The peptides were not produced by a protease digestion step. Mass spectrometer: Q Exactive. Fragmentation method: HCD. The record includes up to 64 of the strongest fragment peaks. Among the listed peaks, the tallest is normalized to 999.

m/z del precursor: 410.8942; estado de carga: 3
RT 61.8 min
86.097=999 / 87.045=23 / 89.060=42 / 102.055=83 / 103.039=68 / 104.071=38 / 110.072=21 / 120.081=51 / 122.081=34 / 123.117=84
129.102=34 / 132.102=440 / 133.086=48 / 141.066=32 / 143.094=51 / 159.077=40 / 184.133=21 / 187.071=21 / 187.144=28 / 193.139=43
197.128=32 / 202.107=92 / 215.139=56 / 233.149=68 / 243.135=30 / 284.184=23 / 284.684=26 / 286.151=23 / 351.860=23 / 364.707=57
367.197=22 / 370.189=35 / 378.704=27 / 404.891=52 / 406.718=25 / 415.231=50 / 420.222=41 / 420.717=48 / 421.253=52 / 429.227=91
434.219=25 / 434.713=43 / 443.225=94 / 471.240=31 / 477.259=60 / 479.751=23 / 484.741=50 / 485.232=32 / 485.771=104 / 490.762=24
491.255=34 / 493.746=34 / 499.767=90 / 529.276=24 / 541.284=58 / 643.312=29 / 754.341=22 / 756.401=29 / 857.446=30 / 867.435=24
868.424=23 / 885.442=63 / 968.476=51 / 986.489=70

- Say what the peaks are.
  {"immonium L/I": 86.097, "immonium E": 102.055, "y1": 132.102, "y2-18": 215.139, "y2": 233.149, "int. LE": 243.135, "b2": 286.151, "b6-17^2": 370.189, "b6^2": 378.704, "precursor-18^3": 404.891, "b7-18^2": 434.219, "b7-17^2": 434.713, "b7^2": 443.225, "b8-18^2": 490.762, "b8-17^2": 491.255, "b8^2": 499.767, "b4": 529.276, "b9-18^2": 541.284, "b5": 643.312, "b6": 756.401, "a7": 857.446, "b7-18": 867.435, "b7-17": 868.424, "b7": 885.442}

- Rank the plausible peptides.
  1. REKDNLELTL [0.99]

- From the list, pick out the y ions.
  y1 and y2.

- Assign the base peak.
  The peak at m/z 86.097 is assigned to immonium L/I, which represents the immonium ion of leucine or isoleucine.

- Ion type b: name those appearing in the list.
  b2, b4, b5, b6, b7 and b8.